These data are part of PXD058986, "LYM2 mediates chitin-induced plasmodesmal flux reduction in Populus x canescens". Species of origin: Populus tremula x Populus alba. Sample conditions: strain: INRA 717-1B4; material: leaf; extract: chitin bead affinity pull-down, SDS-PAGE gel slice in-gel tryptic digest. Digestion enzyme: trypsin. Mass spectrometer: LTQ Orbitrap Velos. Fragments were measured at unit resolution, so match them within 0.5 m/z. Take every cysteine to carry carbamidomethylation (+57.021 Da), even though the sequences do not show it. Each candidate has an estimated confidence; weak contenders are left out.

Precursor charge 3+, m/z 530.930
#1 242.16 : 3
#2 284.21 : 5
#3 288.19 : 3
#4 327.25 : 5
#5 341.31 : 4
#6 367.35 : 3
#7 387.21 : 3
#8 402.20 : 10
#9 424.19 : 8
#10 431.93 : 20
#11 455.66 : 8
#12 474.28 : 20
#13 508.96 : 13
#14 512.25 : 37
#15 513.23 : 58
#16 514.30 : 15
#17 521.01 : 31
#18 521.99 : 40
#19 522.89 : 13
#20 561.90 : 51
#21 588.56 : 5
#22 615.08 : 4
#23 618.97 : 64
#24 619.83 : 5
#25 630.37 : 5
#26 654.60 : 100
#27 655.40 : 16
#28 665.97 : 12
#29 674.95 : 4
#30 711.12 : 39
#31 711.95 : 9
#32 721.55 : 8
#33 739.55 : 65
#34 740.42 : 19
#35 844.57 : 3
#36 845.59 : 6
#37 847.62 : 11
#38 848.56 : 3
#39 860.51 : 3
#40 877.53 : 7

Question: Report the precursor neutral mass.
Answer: (m/z − 1.00728) × 3 = 1589.768 Da.

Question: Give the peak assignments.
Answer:
  455.66 y7 2+
  513.23 y8 2+
  561.90 y9 2+
  618.97 y10 2+
  654.60 y11 2+
  711.12 y12 2+
  474.28 y12 3+
  739.55 y13 2+
  284.21 b3
  341.31 b7 2+
  327.25 a4

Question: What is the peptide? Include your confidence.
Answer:
#1 LGIANPDFEDEKSR (confidence 99%)